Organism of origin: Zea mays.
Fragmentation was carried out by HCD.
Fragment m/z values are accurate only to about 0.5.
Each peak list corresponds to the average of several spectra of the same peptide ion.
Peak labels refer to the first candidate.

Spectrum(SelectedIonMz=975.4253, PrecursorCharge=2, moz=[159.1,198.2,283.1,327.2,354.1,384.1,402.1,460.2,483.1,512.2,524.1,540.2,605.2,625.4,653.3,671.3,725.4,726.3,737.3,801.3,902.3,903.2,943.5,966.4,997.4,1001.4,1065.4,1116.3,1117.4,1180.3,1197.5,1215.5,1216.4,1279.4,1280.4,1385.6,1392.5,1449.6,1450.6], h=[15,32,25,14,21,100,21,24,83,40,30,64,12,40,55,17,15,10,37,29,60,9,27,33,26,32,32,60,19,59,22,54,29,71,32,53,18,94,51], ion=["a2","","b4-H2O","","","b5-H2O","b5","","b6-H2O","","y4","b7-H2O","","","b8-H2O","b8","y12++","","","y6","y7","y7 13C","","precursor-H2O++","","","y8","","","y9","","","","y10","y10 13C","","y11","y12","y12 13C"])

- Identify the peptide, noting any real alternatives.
  EGGGTVGIVDYTNYDDM[+15.9949]K
Assignment confidence: very strong, 99%

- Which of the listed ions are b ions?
  b5 and b8.